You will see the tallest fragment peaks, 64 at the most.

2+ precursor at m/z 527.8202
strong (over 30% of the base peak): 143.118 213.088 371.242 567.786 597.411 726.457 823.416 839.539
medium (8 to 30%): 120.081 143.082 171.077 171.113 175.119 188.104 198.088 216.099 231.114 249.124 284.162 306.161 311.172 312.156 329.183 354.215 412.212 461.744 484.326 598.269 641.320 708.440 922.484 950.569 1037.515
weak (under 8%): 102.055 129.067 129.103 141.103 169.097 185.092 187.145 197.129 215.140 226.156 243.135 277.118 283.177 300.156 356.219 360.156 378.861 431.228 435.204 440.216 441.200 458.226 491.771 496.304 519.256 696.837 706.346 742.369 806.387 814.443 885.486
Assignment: NTLELIPVR (0.99)
Formula: C47H83N13O14
Calculated mass: 1053.6182 Da
Precursor error: +7.2 ppm
Share of listed intensity explained: 46%
Backbone bonds with an ion: 6 of 8
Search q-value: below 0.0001
From protein: Ion-translocating oxidoreductase complex subunit B (rnfB, Q727Q8)
Species: Nitratidesulfovibrio vulgaris
Measured neutral mass: 1053.626 Da
Order not shown by the fragments: N1-T2, P7-V8
Fragment assignments:
* 102.055 = Imm-E
* 175.119 = y1
* 187.145 = int TL-CO
* 188.104 = a2
* 197.129 = int PV
* 198.088 = b2-H2O
* 215.140 = int TL
* 216.099 = b2
* 243.135 = int LE
* 311.172 = b3-H2O
* 312.156 = b3-NH3
* 329.183 = b3
* 354.215 = y3-NH3
* 356.219 = int LEL
* 371.242 = y3
* 440.216 = b4-H2O
* 441.200 = b4-NH3
* 458.226 = b4
* 484.326 = y4
* 597.411 = y5
* 708.440 = y6-H2O
* 726.457 = y6
* 839.539 = y7
Another precursor seems to contribute: GIEFPDVPKYEMR, 3+, precursor 527.60. Ions: b2 171.113, b3 300.156, y2 306.161, y3 435.204, y4 598.269, y6 823.416, y7 922.484, y8 1037.515

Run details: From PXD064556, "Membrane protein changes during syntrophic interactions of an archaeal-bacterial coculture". Organisms in this study: Nitratidesulfovibrio vulgaris str. Hildenborough and Methanococcus maripaludis S2. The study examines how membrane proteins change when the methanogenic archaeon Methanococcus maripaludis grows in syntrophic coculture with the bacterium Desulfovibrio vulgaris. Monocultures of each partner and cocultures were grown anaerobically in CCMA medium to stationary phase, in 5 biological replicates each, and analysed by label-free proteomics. Sample details: material: whole cells; medium: CCMA medium, anaerobic, 37 °C; time: stationary phase. Enzyme used for proteolysis: trypsin. Spectra were acquired by HCD fragmentation; the instrument was Orbitrap Exploris 480.